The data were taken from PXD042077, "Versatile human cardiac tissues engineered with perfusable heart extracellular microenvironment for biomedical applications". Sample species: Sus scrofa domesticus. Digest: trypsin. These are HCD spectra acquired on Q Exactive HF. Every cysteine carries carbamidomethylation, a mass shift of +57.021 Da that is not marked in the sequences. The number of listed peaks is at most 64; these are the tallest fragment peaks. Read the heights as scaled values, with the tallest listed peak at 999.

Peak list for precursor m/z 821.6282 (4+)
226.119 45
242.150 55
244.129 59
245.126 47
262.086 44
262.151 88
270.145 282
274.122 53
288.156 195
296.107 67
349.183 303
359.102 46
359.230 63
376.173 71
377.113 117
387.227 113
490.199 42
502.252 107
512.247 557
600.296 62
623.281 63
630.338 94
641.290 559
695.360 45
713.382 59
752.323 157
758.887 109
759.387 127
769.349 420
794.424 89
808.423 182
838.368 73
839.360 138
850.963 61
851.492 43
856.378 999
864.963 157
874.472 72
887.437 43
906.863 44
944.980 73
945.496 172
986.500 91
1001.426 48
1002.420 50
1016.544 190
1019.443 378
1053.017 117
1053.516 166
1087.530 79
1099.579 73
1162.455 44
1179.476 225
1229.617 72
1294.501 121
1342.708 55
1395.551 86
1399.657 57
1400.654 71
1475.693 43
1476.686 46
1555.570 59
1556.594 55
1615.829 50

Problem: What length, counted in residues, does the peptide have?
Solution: Number of residues: 28.

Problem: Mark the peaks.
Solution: y2 at 262.151, y3 at 349.183, y4 at 512.247, y5 at 641.290, y6 at 769.349, y7 at 856.378, y8 at 1019.443, y9 at 1179.476, y10 at 1294.501, y11 at 1395.551, y12 at 1555.570, b3 at 288.156, b4 at 387.227, b5 at 502.252, b8 at 874.472, b10 at 1016.544, b14^2 at 758.887, b15 at 1615.829, b15^2 at 808.423, b16^2 at 864.963, b17^2 at 944.980, b19^2 at 1053.017, y2-NH3 at 245.126, y5-H2O at 623.281, y6-NH3 at 752.323, y6-H2O^2 at 376.173, y7-H2O at 838.368, y7-NH3 at 839.360, y8-H2O at 1001.426, y8-NH3 at 1002.420, y9-NH3 at 1162.455, b3-H2O at 270.145, b18-H2O^2 at 986.500, a4 at 359.230, int. DK at 244.129, int. CT at 262.086, int. LC at 274.122, int. CTD-H2O at 359.102, int. CTD at 377.113, int. LCTD at 490.199, b14^2 M+1 at 759.387, b19^2 M+1 at 1053.516

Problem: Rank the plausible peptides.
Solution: SSLVDKPFAAKEDQVLCTDCYSQEYSSR
Certainty: 99%
Alternatives: none

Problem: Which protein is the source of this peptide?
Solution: Four and a half LIM domains 2 (A0A8D0JZQ8), residues 127 to 154 (not unique: other genes encoding it, 8).

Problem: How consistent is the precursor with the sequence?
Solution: Since the calculated m/z is 821.6275, the error works out to +0.8 ppm.